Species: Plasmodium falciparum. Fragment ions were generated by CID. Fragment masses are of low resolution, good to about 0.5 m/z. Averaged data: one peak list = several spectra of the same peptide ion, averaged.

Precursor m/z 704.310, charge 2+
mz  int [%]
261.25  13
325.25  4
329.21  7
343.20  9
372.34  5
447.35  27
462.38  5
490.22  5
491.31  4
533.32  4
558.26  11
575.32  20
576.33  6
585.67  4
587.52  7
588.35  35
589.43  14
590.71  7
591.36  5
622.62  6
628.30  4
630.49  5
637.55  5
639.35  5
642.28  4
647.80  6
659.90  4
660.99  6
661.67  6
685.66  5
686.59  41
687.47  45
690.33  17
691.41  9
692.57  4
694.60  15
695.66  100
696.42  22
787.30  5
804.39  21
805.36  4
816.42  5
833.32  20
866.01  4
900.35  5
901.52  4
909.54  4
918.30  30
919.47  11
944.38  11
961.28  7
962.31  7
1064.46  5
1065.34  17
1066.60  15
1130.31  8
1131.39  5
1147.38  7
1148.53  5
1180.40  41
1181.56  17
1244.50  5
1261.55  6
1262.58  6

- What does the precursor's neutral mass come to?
  Neutral mass: 1406.605 Da; formula: (m/z − 1.00728) × 2.

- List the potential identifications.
  INDFNNDQGENK
Chance of being right: 0.99

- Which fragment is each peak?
  261.25 y2 | 325.25 b3-H2O | 343.20 b3 | 372.34 y3-H2O | 447.35 y4 | 462.38 a4 | 490.22 b4 | 533.32 y9 2+ | 558.26 y5-NH3 | 575.32 y5 | 647.80 y11 2+ | 690.33 y6 | 691.41 y6 iso1 | 695.66 precursor-H2O 2+ | 787.30 y7-NH3 | 804.39 y7 | 816.42 b7-NH3 | 833.32 b7 | 900.35 y8-H2O | 918.30 y8 | 919.47 y8 iso1 | 944.38 b8-NH3 | 961.28 b8 | 1065.34 y9 | 1130.31 b10-NH3 | 1131.39 b10-NH3 iso1 | 1147.38 b10 | 1148.53 b10 iso1 | 1180.40 y10 | 1181.56 y10 iso1 | 1244.50 b11-NH3 | 1261.55 b11

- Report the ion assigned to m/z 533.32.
  The peak at m/z 533.32 is y9 2+: the last 9 residues (FNNDQGENK), charge 2+.

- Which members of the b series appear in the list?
  b3, b4, b7, b8, b10 and b11.

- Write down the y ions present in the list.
  y2, y4, y5, y6, y7, y8, y9, y10 and y11.